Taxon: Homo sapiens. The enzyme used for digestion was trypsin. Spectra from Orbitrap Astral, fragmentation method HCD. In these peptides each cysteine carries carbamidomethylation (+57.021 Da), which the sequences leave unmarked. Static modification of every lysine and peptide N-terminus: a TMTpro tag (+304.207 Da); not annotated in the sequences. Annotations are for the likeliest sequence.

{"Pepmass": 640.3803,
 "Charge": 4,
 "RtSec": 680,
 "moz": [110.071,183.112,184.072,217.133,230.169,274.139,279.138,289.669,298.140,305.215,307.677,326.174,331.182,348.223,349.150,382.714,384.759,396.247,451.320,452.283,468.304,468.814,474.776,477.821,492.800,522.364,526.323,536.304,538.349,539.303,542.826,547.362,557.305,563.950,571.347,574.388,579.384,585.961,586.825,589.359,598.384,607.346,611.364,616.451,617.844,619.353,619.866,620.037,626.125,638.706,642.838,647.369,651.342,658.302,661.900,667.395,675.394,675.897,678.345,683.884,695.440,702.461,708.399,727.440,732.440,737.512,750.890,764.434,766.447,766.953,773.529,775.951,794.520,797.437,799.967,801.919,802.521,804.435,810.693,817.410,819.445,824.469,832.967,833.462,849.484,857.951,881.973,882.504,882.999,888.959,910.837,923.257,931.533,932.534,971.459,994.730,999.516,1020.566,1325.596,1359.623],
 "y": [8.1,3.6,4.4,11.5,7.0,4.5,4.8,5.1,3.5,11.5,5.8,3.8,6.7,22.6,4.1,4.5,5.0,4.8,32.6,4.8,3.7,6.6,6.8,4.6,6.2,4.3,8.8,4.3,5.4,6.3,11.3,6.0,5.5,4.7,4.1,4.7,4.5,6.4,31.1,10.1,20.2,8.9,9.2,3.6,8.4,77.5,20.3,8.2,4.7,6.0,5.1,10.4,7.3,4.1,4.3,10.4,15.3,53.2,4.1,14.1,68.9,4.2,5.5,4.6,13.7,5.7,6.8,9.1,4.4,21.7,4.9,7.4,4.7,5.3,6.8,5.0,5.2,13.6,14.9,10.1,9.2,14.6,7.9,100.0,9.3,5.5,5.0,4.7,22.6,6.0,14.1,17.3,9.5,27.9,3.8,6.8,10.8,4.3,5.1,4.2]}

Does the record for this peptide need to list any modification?
Negative.

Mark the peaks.
451.320: y1, 598.384: y2, 695.440: y3, 348.223: y3(2+), 794.520: y4, 737.512: b1, 468.814: b3(2+), 526.323: b4(2+), 619.353: b6(2+), 675.897: b7(2+), 732.440: b8(2+), 775.951: b9(2+), 833.462: b10(2+), 882.999: b11(2+), 932.534: b12(2+), 667.395: b7-NH3(2+), 766.953: b9-H2O(2+), 824.469: b10-H2O(2+), 305.215: intact tag

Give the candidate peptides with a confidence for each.
KAQDEGLLSDVVPFK, 0.99

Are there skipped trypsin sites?
1 missed: after K1.